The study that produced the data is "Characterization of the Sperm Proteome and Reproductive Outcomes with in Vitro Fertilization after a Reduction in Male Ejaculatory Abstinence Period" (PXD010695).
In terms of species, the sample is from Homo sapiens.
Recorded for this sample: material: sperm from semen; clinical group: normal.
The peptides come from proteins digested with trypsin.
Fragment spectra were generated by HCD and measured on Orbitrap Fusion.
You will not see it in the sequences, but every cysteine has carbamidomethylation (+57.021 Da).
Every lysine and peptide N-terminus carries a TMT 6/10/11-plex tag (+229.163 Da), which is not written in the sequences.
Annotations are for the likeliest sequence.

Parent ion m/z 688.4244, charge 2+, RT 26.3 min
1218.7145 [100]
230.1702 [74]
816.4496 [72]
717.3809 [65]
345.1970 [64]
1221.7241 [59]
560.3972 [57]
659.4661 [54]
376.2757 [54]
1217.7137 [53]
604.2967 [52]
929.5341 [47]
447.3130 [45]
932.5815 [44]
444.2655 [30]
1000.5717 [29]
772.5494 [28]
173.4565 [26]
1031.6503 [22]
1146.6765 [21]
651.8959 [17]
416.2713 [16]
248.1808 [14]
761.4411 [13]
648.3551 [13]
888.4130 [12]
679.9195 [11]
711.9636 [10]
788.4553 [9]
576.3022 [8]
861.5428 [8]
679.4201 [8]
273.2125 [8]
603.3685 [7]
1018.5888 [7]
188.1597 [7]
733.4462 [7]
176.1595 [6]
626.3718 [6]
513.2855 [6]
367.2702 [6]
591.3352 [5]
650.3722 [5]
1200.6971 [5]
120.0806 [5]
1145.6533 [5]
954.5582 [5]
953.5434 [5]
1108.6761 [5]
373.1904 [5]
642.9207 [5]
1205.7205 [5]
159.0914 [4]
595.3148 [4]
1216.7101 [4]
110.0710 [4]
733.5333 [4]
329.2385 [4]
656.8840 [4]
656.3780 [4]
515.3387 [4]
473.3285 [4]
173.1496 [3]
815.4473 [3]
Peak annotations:
376.2757: y1 +K
447.3130: y2 +A
560.3972: y3 +L
659.4661: y4 +V
772.5494: y5 +I
932.5815: y6 +C
1031.6503: y7 +V
345.1970: b1 +D
444.2655: b2 +V
604.2967: b3 +C
717.3809: b4 +I
816.4496: b5 +V
929.5341: b6 +L
1000.5717: b7 +A
416.2713: a2
576.3022: a3
788.4553: a5
679.4201: parent-H2O++
373.1904: int VCI
230.1702: intact tag
679.9195: parent-H2O++ M+1
ID: DVCIVLAK [99%]
Mods: only the fixed ones; Precursor mass error: +2.3 ppm; Share of listed intensity explained: 61%; Source protein: Charged multivesicular body protein 3 (CHMP3, Q9Y3E7); Location: 58-65; Species: Homo sapiens; Measured neutral mass: 1374.834 Da; Order not fixed by the main ion series: none